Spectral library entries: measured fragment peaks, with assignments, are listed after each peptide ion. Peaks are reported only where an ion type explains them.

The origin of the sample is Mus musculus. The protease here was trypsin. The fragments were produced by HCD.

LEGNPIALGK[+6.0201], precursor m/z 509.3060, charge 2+
102.055 16 imm(E)
135.122 22 y1-H2O
136.106 6 y1-NH3
153.133 10 y1
183.149 14 internal PI-CO
192.144 5 y2-H2O
210.154 23 y2
211.144 7 internal PI
215.139 100 a2
243.134 47 b2
269.124 6 internal GNP
282.181 19 internal PIA
300.154 7 b3
302.710 8 y6++
323.238 27 y3
382.208 5 internal GNPI
394.275 33 y4
395.266 8 internal PIAL
604.411 53 y6
718.454 5 y7
775.475 53 y8
886.509 5 y9-H2O
904.519 20 y9
Confidence: high

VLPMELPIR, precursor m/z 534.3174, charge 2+
104.053 6 imm(M)
175.119 19 y1
183.149 5 internal LP-CO
185.165 73 a2
201.105 57 internal PM-CO
211.144 2 internal LP
213.160 18 b2
215.139 8 internal EL-CO
229.100 34 internal PM
243.133 7 internal EL
261.090 4 internal ME
358.142 24 internal PME
368.229 14 y3-NH3
385.255 36 y3
428.241 81 y7++
471.226 9 internal LPME
498.339 43 y4
568.280 2 internal PMELP
609.370 4 y5-H2O
627.382 93 y5
758.422 75 y6
838.451 4 y7-NH3
855.475 100 y7
Confidence: high

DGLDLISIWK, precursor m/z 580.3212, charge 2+
129.102 62 y1-H2O
130.086 30 y1-NH3
145.060 22 a2
147.112 64 y1
159.091 63 imm(W)
173.055 38 b2
258.144 10 a3
286.139 42 b3
316.166 10 y2-NH3
333.191 100 y2
401.166 36 b4
429.233 13 internal DLIS
446.275 14 y3
533.305 60 y4
646.392 49 y5
759.478 39 y6
874.502 68 y7
Confidence: high

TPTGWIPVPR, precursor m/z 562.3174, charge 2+
159.091 27 imm(W)
171.113 38 a2
175.119 14 y1
199.107 31 b2
238.118 8 internal PTG-H2O
255.145 16 y2-NH3
256.129 8 internal PTG
272.172 18 y2
345.155 11 internal TGW
442.208 9 internal PTGW
468.292 100 y4
511.792 9 y9++
581.376 35 y5
767.455 15 y6
824.477 42 y7
925.524 38 y8
Confidence: high